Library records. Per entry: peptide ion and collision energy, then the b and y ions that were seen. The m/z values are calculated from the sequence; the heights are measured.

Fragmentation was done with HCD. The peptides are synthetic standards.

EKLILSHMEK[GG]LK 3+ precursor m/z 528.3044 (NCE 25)
147.113  2 <y1>
258.145  3 <b2>
371.229  7 <b3>
381.713  1 <y5^2>
411.248  3 <b7^2>
450.242  9 <y6^2>
493.758  18 <y7^2>
502.335  4 <y3>
541.289  2 <b9^2>
550.300  48 <y8^2>
606.842  42 <y9^2>
631.377  11 <y4>
662.358  1 <b10^2>
663.384  100 <y10^2>
727.432  3 <y11^2>
762.418  14 <y5>
899.477  3 <y6>
986.509  5 <y7>
1099.593  2 <y8>

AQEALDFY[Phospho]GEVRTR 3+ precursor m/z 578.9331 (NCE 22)
200.103  27 <b2>
329.146  7 <b3>
400.183  4 <b4>
480.719  1 <y7^2>
513.267  2 <b5>
554.253  6 <y8^2>
611.766  20 <y9^2>
668.308  19 <y10^2>
703.827  36 <y11^2>
768.348  100 <y12^2>

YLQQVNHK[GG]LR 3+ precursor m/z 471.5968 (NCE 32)
175.119  44 <y1>
277.155  32 <b2>
288.203  54 <y2>
334.204  34 <y4^2>
391.225  37 <y5^2>
405.213  6 <b3>
440.759  32 <y6^2>
504.789  32 <y7^2>
530.341  80 <y3>
533.272  3 <b4>
568.818  57 <y8^2>
625.360  91 <y9^2>
632.340  1 <b5>
667.400  73 <y4>
781.443  100 <y5>
880.511  76 <y6>
1008.570  37 <y7>

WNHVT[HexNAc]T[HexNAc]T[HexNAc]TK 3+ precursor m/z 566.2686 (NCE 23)
248.160  9 <y2>
301.130  43 <b2>
438.188  85 <b3>
537.257  100 <b4>

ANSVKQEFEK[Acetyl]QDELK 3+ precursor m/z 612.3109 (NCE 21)
147.113  7 <y1>
186.087  23 <b2>
260.197  6 <y2>
273.119  6 <b3>
316.666  2 <y5^2>
372.188  2 <b4>
379.196  3 <b7^2>
389.239  3 <y3>
401.719  11 <y6^2>
452.730  5 <b8^2>
466.240  8 <y7^2>
504.266  10 <y4>
517.251  6 <b9^2>
539.774  11 <y8^2>
602.304  9 <b10^2>
604.296  1 <y9^2>
628.341  2 <b6>
632.325  23 <y5>
666.333  3 <b11^2>
668.325  2 <y10^2>
723.847  6 <b12^2>
732.372  26 <y11^2>
757.384  12 <b7>
781.907  21 <y12^2>
788.368  6 <b13^2>
802.430  26 <y6>
825.423  100 <y13^2>
844.910  4 <b14^2>
882.444  10 <y14^2>
904.452  6 <b8>
931.473  21 <y7>
1033.495  6 <b9>
1078.542  3 <y8>
1203.600  2 <b10>

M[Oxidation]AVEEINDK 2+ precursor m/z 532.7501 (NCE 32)
147.113  18 <y1>
219.080  69 <b2>
262.140  14 <y2>
318.148  51 <b3>
376.183  33 <y3>
423.714  2 <y7^2>
447.191  4 <b4>
489.267  31 <y4>
576.233  5 <b5>
618.309  33 <y5>
689.317  2 <b6>
747.352  100 <y6>
846.420  91 <y7>
917.457  29 <y8>

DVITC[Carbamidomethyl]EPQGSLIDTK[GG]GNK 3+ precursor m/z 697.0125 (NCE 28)
147.113  2 <y1>
215.103  56 <b2>
261.156  13 <y2>
328.187  17 <b3>
429.234  12 <b4>
445.241  4 <y7^2>
501.783  2 <y8^2>
560.315  8 <y4>
573.809  2 <y10^2>
589.265  2 <b5>
661.363  22 <y5>
686.365  100 <y12^2>
718.308  5 <b6>
750.886  10 <y13^2>
776.390  53 <y6>
830.902  22 <y14^2>
881.425  54 <y15^2>
886.430  2 <b15^2>
889.474  35 <y7>
937.967  22 <y16^2>
1000.440  3 <b9>
1002.558  12 <y8>
1089.590  8 <y9>
1146.611  16 <y10>
1371.723  23 <y12>

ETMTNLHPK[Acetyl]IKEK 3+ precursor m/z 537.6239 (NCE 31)
147.113  5 <y1>
231.098  4 <b2>
276.155  5 <y2>
392.750  13 <y6^2>
404.250  4 <y3>
461.279  17 <y7^2>
517.334  3 <y4>
517.821  10 <y8^2>
574.843  34 <y9^2>
625.367  100 <y10^2>
687.440  2 <y5>
690.887  45 <y11^2>
741.411  6 <y12^2>
784.493  50 <y6>
921.552  9 <y7>
1034.636  2 <y8>

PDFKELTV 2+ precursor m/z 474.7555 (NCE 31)
118.086  91 <y1>
213.087  100 <b2>
219.134  93 <y2>
332.218  8 <y3>
360.155  31 <b3>
365.692  24 <b6^2>
416.216  18 <b7^2>
488.250  26 <b4>
589.356  13 <y5>
617.293  35 <b5>
730.377  35 <b6>
736.424  41 <y6>
831.425  29 <b7>
851.451  50 <y7>

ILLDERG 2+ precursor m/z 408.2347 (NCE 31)
227.175  16 <b2>
232.140  9 <y2>
361.183  100 <y3>
476.210  25 <y4>
589.294  100 <y5>
702.378  53 <y6>

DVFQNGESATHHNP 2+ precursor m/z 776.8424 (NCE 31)
116.071  24 <y1>
215.103  100 <b2>
362.171  51 <b3>
367.172  48 <y3>
504.231  33 <y4>
596.260  37 <y11^2>
605.279  22 <y5>
661.294  43 <b6>
669.795  73 <y12^2>
676.316  19 <y6>
719.329  19 <y13^2>
763.348  57 <y7>
892.391  18 <y8>
948.406  42 <b9>
949.412  99 <y9>
1063.455  95 <y10>
1191.514  23 <y11>

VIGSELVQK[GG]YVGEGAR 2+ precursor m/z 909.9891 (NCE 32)
175.119  11 <y1>
213.160  24 <b2>
246.156  2 <y2>
270.181  10 <b3>
303.178  30 <y3>
357.213  4 <b4>
432.220  9 <y4>
486.256  37 <b5>
489.242  69 <y5>
561.289  3 <y9^2>
588.310  37 <y6>
599.340  18 <b6>
610.823  4 <y10^2>
667.365  4 <y11^2>
698.408  6 <b7>
751.373  67 <y7>
775.402  3 <y13^2>
803.913  7 <y14^2>
826.467  3 <b8>
860.455  4 <y15^2>
993.511  55 <y8>
1068.605  3 <b9>
1121.570  100 <y9>
1220.638  68 <y10>
1333.722  32 <y11>
1462.765  9 <y12>
1549.797  5 <y13>
1606.818  28 <y14>